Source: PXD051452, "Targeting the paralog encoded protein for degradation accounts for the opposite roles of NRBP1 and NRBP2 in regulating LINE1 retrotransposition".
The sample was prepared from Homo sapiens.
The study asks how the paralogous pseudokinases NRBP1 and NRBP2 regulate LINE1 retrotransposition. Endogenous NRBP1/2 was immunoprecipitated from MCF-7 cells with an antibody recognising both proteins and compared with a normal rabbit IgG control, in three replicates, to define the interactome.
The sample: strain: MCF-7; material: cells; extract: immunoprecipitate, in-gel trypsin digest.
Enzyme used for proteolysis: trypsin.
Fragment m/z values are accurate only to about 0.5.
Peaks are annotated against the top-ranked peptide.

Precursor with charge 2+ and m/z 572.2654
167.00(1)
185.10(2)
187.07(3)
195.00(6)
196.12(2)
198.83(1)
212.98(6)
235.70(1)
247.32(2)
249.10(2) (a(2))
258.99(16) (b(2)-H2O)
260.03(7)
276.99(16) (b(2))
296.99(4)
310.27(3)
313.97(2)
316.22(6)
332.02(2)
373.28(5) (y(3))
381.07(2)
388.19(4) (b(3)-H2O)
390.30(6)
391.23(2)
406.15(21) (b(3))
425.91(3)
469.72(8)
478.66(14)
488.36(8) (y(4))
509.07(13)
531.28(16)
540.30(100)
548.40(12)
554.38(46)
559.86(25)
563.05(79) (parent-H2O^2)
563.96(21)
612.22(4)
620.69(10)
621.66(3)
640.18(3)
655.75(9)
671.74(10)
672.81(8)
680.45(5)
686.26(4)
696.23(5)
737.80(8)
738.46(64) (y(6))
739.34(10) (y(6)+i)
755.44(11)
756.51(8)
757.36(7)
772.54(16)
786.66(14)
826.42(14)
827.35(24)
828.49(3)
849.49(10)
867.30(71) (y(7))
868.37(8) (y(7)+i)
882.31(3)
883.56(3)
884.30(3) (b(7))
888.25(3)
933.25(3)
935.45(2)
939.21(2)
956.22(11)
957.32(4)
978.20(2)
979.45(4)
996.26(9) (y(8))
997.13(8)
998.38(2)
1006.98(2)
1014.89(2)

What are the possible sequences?
* M[Oxidation]EEYSDLLK	almost certain, 99%

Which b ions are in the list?
b2, b3 and b7.

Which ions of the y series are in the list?
y3, y4, y6, y7 and y8.